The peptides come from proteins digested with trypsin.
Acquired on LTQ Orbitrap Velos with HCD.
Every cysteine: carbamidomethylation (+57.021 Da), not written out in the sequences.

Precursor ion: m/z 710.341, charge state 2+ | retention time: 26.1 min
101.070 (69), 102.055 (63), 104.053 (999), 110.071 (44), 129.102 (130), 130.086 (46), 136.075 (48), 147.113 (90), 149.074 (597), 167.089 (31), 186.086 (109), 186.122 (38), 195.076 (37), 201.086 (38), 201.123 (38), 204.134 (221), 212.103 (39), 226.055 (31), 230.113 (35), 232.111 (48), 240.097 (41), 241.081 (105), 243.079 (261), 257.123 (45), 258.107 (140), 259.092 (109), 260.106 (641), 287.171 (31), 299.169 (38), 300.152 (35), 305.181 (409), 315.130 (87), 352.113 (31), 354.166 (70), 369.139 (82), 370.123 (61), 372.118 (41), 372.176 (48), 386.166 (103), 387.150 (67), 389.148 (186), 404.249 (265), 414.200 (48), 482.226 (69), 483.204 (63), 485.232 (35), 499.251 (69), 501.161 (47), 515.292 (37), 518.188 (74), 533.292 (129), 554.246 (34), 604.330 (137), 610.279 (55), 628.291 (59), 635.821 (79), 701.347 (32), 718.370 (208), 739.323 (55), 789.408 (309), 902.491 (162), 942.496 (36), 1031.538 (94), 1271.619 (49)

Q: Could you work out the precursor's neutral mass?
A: Computed: 1418.667 Da. Method: (m/z − 1.00728) × 2.

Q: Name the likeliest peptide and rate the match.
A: MQEELANAEVTGK - confident

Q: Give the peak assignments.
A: {"imm. M": 104.053, "b2": 260.106, "y3": 305.181, "y8": 789.408, "y4": 404.249, "b2-17": 243.079, "y2": 204.134, "y7": 718.370, "b3": 389.148, "y9": 902.491, "internal-QE": 258.107, "y6": 604.330, "y1-18": 129.102, "y5": 533.292, "internal-EE": 259.092, "internal-AN": 186.086, "internal-EE-18": 241.081, "internal-ANAE": 386.166, "y10": 1031.538, "y1": 147.113, "internal-NAE": 315.130, "internal-QEE-18": 369.139, "y12-18(2+)": 635.821, "b4": 518.188, "internal-EEL-18": 354.166, "imm. Q": 101.070, "internal-QEE": 387.150, "imm. E": 102.055, "y12-17": 1271.619, "a2": 232.111, "internal-EEL": 372.176, "internal-NAEV": 414.200, "b4-17": 501.161, "y1-17": 130.086, "internal-ANA": 257.123, "b3-17": 372.118, "internal-QE-18": 240.097, "internal-LAN": 299.169, "internal-VT": 201.123, "y2-18": 186.122, "internal-AE": 201.086, "internal-AEV": 300.152, "internal-QE-28": 230.113, "y3-18": 287.171}

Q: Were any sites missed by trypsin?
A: None.

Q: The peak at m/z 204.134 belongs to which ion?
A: The peak at m/z 204.134 is the ion y2, which here means the last 2 residues (GK), charge 1+.

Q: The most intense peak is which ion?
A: At m/z 104.053 the ion is imm. M, which denotes the immonium ion of methionine.

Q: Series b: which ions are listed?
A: b2, b3 and b4.